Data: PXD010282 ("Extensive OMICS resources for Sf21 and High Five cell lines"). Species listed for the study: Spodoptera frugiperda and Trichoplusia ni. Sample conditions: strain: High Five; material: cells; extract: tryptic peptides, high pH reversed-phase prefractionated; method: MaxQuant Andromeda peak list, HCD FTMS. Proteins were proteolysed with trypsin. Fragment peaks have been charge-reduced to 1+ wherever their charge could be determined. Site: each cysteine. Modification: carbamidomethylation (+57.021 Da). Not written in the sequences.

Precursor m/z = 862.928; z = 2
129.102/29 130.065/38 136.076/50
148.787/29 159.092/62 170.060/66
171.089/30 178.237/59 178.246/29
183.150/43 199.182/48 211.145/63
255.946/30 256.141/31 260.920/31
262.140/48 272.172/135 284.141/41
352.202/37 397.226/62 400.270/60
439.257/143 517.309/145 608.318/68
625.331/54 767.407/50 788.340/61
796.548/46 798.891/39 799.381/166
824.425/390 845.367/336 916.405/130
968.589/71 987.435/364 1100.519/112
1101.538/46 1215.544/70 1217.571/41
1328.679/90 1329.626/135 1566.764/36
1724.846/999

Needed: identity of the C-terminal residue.
K (lysine).

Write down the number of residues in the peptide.
It has 16 residues.

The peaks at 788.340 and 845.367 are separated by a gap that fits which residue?
The two peaks differ by 57.027; this matches glycine (G), residue mass 57.021.

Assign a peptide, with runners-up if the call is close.
1. WPILDIAAGPNAEDDK 0.99

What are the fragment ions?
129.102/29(y1-H2O) 130.065/38(?) 136.076/50(?)
148.787/29(?) 159.092/62(immonium W) 170.060/66(?)
171.089/30(?) 178.237/59(?) 178.246/29(?)
183.150/43(?) 199.182/48(?) 211.145/63(?)
255.946/30(?) 256.141/31(a2) 260.920/31(?)
262.140/48(y2) 272.172/135(?) 284.141/41(b2)
352.202/37(?) 397.226/62(b3) 400.270/60(?)
439.257/143(internal PILD) 517.309/145(?) 608.318/68(?)
625.331/54(b5) 767.407/50(?) 788.340/61(y7)
796.548/46(?) 798.891/39(?) 799.381/166(?)
824.425/390(?) 845.367/336(y8) 916.405/130(y9)
968.589/71(?) 987.435/364(y10) 1100.519/112(y11)
1101.538/46(?) 1215.544/70(y12) 1217.571/41(?)
1328.679/90(?) 1329.626/135(?) 1566.764/36(?)
1724.846/999(p)

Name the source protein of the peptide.
La-related protein 1-like (LOC113508673, A0A7E5X2W4, Trichoplusia ni), residues 541 to 556.